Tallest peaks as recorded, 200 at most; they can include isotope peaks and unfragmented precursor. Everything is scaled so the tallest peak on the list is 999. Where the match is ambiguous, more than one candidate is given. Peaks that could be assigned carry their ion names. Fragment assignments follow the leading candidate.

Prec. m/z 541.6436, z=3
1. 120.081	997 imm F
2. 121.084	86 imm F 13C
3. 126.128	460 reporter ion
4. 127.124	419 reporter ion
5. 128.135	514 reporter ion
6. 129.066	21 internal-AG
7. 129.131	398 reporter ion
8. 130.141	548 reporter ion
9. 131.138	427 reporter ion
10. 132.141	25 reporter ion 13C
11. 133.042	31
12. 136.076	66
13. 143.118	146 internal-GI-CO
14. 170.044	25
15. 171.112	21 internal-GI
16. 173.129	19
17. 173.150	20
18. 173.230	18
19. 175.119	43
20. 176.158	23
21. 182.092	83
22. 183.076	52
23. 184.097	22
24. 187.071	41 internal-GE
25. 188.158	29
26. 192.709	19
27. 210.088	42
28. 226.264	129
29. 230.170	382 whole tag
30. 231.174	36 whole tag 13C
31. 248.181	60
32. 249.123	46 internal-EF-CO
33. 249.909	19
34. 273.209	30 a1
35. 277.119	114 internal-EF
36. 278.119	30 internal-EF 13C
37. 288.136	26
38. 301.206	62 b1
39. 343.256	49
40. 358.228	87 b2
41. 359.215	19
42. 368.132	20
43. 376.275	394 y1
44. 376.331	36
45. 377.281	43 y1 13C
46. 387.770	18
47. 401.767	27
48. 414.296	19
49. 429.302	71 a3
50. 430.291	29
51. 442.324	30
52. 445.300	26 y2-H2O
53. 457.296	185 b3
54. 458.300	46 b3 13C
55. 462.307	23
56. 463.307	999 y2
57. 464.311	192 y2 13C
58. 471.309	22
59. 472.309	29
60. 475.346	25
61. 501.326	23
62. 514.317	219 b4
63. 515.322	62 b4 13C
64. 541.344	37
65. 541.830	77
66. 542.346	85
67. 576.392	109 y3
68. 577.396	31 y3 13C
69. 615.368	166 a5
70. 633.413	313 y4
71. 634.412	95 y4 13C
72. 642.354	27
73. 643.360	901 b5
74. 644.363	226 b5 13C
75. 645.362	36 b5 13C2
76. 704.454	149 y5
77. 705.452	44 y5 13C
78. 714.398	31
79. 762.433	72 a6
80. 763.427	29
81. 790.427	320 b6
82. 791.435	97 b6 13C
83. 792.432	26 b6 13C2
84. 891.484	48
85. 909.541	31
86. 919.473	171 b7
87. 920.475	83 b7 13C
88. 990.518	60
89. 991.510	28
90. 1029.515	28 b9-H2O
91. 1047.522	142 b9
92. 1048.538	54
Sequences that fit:
* (+229.16)-AGVGEFEAGISK(+229.16) | 0.99
Elemental formula: C67[13C]8H121N15[15N]2O22; Theoretical neutral mass: 1621.9081 Da; Precursor mass error: +0.5 ppm; Intensity explained: 86%; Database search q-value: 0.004; Measured neutral mass: 1621.909 Da

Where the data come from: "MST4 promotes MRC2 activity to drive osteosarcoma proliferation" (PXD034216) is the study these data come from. Taxonomy: Homo sapiens. Recorded for this sample: strain: SaOS-2; material: osteosarcoma cells; tmt mix: MST4 overexpression and empty vector control, three replicates each. For digestion, trypsin was used. Instrument used: Orbitrap Fusion. Fragmentation used: HCD.